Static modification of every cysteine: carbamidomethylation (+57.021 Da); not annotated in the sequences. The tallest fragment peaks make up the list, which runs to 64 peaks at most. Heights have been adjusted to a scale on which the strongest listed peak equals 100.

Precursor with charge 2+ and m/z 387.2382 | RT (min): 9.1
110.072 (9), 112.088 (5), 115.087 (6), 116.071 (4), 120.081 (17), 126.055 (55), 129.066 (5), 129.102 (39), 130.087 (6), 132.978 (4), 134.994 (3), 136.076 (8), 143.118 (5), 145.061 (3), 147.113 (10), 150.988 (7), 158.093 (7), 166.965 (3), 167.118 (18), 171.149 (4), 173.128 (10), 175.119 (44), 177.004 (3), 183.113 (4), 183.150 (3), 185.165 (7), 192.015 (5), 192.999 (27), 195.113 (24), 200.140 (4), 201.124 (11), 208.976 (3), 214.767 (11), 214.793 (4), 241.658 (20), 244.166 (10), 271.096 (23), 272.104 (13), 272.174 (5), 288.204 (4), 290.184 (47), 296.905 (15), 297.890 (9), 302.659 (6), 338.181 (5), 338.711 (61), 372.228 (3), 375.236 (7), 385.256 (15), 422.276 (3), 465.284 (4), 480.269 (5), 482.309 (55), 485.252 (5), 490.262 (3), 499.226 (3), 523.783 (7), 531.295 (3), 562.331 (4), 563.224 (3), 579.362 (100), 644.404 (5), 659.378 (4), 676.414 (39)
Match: PPPPLPR, possible / PPPPIPR, possible
Mass alone cannot separate the I and L versions.
Precursor neutral mass: 772.462 Da
Annotation (best match):
- immonium R-NH3, 112.088
- y1-NH3, 158.093
- a2, 167.118
- y1, 175.119
- b2, 195.113
- y4 2+, 241.658
- y2, 272.174
- y5 2+, 290.184
- y6 2+, 338.711
- y3, 385.256
- y4-NH3, 465.284
- y4, 482.309
- y5-NH3, 562.331
- y5, 579.362
- y6, 676.414

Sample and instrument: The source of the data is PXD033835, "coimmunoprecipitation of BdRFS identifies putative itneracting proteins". The sample under study is from Brachypodium distachyon. Conditions of this sample: material: leaf; health: healthy; extract: co-immunoprecipitation eluate, in-gel trypsin digest. Proteins were proteolysed with trypsin. Fragmentation was carried out by HCD, with Q Exactive HF as the instrument.